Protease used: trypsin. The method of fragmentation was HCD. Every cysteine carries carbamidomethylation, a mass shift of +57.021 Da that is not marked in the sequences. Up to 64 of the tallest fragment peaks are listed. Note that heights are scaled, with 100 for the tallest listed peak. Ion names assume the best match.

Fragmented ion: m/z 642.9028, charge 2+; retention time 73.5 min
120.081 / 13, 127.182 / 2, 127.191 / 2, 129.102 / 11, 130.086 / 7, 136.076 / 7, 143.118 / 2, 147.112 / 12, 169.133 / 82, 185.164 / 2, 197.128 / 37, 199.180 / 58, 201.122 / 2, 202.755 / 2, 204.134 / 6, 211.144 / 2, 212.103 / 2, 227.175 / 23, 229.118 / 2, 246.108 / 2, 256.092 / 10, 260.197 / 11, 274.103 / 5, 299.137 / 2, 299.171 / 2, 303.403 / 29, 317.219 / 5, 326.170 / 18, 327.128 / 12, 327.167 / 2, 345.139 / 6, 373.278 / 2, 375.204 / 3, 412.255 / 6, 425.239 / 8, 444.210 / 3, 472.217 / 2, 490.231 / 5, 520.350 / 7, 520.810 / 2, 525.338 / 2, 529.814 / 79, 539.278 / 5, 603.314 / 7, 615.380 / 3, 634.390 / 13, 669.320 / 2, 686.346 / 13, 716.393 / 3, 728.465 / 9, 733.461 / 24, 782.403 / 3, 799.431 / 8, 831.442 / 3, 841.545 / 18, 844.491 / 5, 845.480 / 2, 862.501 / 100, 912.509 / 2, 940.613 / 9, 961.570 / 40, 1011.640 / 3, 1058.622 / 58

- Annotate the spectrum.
  147.112: y1 +K, 260.197: y2 +L, 373.278: y3 +L, 520.350: y4 +F, 634.390: y5 +N, 733.461: y6 +V, 862.501: y7 +E, 961.570: y8 +V, 1058.622: y9 +P, 529.814: y9²⁺, 227.175: b2 +IL, 912.509: b8, 129.102: y1-H2O, 130.086: y1-NH3, 844.491: y7-H2O, 845.480: y7-NH3, 520.810: y9-H2O²⁺, 199.180: a2, 169.133: int PV-CO, 197.128: int PV, 201.122: int VE-CO, 211.144: int LP, 229.118: int VE, 326.170: int PVE, 375.204: int NFL, 425.239: int PVEV, 490.231: int EVNF, 539.278: int PVEVN, 686.346: int PVEVNF, 120.081: imm. F

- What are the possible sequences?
  ILPVEVNFLLK, probability 0.99

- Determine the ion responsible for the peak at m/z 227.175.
  The signal at m/z 227.175 is annotated b2: the first 2 residues (IL), charge 1+.

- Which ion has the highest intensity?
  m/z 862.501 is identified as y7, representing the last 7 residues (EVNFLLK), charge 1+.

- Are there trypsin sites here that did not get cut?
  It has none.

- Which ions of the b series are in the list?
  b2 and b8.